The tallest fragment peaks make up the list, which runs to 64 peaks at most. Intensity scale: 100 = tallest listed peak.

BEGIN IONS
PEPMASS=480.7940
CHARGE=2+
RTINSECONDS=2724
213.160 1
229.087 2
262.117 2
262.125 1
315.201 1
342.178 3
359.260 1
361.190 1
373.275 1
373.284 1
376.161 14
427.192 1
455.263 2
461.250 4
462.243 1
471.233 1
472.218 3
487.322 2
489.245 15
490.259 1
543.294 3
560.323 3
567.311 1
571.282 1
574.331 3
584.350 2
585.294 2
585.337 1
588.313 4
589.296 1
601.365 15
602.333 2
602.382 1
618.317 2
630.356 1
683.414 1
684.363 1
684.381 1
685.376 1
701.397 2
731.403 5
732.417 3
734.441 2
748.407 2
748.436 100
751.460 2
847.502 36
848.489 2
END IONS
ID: IVFNNILK - 99%
Modifications: none; Taxon: Candidatus Lokiarchaeum
Peak identities: 373.28 y3; 487.32 y4; 601.37 y5; 748.44 y6; 847.50 y7; 213.16 b2; 588.31 b5; 701.40 b6; 731.40 y6-NH3; 571.28 b5-NH3; 684.36 b6-NH3; 262.12 FN internal; 342.18 NNI internal; 376.16 FNN internal; 455.26 NNIL internal; 489.25 FNNI internal

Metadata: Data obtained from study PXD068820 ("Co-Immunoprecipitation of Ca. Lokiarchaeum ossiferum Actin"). The sample was obtained from Candidatus Lokiarchaeum ossiferum. Experimental condition: material: formaldehyde-crosslinked cell lysate; treatment: anti-Lokiactin antibody pull-down; extract: immunoprecipitation, on-bead digest. Enzymatic digestion was performed using trypsin. What were the spectra measured on? timsTOF HT.